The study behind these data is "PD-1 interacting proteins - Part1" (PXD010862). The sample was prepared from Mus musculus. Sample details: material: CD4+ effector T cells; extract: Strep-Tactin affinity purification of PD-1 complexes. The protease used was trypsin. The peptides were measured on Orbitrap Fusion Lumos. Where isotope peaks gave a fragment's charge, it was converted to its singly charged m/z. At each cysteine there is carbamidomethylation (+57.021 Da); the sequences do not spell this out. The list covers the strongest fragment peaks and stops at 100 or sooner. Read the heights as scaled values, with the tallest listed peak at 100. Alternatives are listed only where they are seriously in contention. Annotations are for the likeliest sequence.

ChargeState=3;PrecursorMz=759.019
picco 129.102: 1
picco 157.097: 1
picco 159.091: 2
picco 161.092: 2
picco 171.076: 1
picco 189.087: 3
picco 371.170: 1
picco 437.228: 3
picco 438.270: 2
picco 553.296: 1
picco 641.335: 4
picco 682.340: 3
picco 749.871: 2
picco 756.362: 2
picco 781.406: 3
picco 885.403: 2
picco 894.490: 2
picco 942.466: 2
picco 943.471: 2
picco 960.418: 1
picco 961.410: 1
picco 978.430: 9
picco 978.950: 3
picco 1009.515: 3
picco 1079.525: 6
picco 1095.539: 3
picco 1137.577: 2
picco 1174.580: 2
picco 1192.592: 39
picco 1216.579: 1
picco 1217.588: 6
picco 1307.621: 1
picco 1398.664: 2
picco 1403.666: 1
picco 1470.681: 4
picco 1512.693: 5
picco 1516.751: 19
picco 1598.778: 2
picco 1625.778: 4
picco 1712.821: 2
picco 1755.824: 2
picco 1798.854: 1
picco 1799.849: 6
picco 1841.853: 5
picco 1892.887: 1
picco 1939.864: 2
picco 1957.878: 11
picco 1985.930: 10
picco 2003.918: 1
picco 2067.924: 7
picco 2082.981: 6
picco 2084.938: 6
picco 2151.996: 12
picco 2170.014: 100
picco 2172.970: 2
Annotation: no ion series assigned
Rank 1: not identified
Precursor neutral mass: 2274.035 Da